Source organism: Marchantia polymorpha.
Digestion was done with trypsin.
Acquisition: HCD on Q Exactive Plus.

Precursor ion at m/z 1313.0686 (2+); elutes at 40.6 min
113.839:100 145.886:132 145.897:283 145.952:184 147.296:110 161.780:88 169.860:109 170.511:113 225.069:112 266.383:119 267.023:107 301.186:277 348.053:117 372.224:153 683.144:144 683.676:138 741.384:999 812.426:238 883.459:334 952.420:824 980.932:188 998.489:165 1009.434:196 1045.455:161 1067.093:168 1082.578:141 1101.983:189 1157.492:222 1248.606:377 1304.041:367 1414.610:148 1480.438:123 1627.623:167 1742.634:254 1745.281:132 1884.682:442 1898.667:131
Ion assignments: 301.19 y3+, 372.22 y4+, 741.38 y9+, 812.43 y10+, 883.46 y11+, 998.49 y12+, 1414.61 y16+, 952.42 y21++, 980.93 y22++, 1009.43 y23++, 1101.98 y26++, 1627.62 b17+, 1157.49 y27-NH3++, 1304.04 prec-H2O++
Suggested sequence: MYQGGAGGPPTGHADDDDAAPSGAGAGPK - 90%
Molecular formula: C108H161N33O42S
Calculated monoisotopic mass: 2624.1198 Da
Explained intensity: 54%
Cleavages seen: 11 of 28
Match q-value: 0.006
Protein: Uncharacterized protein (AXG93_3384s1240, A0A176WEL9)
Organism: Marchantia polymorpha
Observed mass: 2624.123 Da
Order not shown by the fragments: M1-Q3, G4-A6, P9-H13, A14-D17, P21-G25, G27-K29